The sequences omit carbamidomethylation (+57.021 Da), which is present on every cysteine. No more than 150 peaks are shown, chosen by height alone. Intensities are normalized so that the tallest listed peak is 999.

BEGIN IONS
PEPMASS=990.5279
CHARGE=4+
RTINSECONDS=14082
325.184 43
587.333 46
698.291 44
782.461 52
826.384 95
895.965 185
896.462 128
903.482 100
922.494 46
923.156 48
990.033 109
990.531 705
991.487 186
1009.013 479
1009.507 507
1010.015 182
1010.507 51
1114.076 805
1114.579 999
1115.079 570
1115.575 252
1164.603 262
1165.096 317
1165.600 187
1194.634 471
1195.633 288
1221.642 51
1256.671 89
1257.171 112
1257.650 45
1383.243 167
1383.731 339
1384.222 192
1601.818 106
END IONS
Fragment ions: 1114.579 (y21^2 iso1) | 1114.076 (y21^2) | 990.531 (p^4) | 1115.079 (y21^2 iso2) | 1009.507 (y19^2 iso1) | 1009.013 (y19^2) | 1194.634 (b11) | 1165.096 (y22^2 iso1) | 1195.633 (b11 iso1) | 1164.603 (y22^2) | 1115.575 (y21^2 iso3) | 1165.600 (y22^2 iso2) | 895.965 (y17^2) | 1010.015 (y19^2 iso2) | 1383.243 (y27^2) | 896.462 (y17^2 iso1) | 1257.171 (y24^2 iso1) | 903.482 (y9) | 1256.671 (y24^2) | 782.461 (b8) | 922.494 (y27^3)
Candidate sequences:
1. LAALKPGMPWEPGVALTPLPEPGKVDYLDGLVADATEK, probability 0.60
Precursor neutral mass: 3958.082 Da

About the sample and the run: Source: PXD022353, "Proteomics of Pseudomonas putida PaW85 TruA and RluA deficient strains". The biological source of the sample is Pseudomonas putida KT2440. Sample details: strain: PaW85 (KT2440 isogenic); material: whole cells; genotype: wild type; medium: M9 glucose + casamino acids; time: mid-log phase. enzyme=trypsin. The instrument was LTQ Orbitrap XL.